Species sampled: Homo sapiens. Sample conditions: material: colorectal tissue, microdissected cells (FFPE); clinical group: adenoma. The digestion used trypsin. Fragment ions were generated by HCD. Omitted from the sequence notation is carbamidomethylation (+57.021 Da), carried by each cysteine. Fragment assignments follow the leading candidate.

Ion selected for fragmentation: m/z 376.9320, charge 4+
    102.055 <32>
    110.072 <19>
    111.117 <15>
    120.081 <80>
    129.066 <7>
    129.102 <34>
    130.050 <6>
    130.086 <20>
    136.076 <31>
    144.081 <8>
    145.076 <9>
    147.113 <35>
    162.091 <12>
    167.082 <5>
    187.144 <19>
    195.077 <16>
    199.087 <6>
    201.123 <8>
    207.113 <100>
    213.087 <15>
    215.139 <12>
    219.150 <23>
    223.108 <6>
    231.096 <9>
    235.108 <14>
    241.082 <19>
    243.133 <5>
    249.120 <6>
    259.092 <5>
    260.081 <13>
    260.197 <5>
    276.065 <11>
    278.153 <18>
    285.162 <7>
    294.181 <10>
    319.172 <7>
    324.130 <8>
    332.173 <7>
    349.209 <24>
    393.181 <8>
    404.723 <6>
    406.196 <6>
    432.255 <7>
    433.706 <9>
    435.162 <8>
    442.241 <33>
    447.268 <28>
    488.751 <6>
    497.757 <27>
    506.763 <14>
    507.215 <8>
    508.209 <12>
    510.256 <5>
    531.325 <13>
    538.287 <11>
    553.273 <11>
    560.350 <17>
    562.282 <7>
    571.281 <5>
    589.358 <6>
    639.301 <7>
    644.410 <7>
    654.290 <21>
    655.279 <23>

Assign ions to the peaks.
147.113 (y1), 447.268 (y4), 560.350 (y5), 349.209 (y6++), 442.241 (y8++), 506.763 (y9++), 571.281 (y10++), 235.108 (b2), 129.102 (y1-H2O), 130.086 (y1-NH3), 404.723 (y7-H2O++), 497.757 (y9-H2O++), 562.282 (y10-H2O++), 207.113 (a2), 231.096 (int EE-CO), 241.082 (int EE-H2O), 259.092 (int EE), 324.130 (int GEH), 102.055 (imm E), 110.072 (imm H), 120.081 (imm F)

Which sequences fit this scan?
  SFEEEGEHLGSRK (very strong, 99%)

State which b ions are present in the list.
b2.